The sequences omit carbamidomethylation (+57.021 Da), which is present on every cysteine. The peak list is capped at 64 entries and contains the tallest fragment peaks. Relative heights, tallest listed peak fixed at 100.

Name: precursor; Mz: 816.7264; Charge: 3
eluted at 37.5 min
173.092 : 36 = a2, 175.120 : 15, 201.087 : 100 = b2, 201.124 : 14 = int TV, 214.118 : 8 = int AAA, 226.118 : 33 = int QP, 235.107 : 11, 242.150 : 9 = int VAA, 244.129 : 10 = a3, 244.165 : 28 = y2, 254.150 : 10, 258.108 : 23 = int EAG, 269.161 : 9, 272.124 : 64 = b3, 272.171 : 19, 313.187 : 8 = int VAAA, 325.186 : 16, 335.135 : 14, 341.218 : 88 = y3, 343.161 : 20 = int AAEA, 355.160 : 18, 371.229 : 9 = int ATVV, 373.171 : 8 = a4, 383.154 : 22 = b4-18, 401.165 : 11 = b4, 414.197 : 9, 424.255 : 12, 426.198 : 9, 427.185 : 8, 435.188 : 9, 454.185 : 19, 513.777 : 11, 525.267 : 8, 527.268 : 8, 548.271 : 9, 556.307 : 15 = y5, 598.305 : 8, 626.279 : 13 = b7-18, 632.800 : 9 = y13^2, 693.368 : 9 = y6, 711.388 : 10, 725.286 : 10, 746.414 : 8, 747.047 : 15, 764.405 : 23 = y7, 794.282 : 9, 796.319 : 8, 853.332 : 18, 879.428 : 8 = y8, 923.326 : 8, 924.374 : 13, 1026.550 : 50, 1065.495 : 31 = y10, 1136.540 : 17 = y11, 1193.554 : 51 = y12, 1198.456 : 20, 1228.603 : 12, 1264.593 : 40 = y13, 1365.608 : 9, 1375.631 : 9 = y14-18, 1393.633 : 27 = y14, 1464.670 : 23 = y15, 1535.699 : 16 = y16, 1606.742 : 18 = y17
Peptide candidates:
* EAAEAATVVAAAEAGAGEDAHSQPPK: confident
Modifications: none; Chemical formula: C102H162N30O40; Precursor error: +0.4 ppm; Matched intensity: 66%; Species: Canis lupus

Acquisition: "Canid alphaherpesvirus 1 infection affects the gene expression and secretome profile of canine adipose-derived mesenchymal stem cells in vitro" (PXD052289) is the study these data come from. Sampled organism(s): Canis lupus familiaris. Conditions of this sample: material: secretome (conditioned medium) of adipose-derived mesenchymal stem cells; medium: DMEM low glucose. The proteins underwent trypsin digestion. Run on Q Exactive Plus.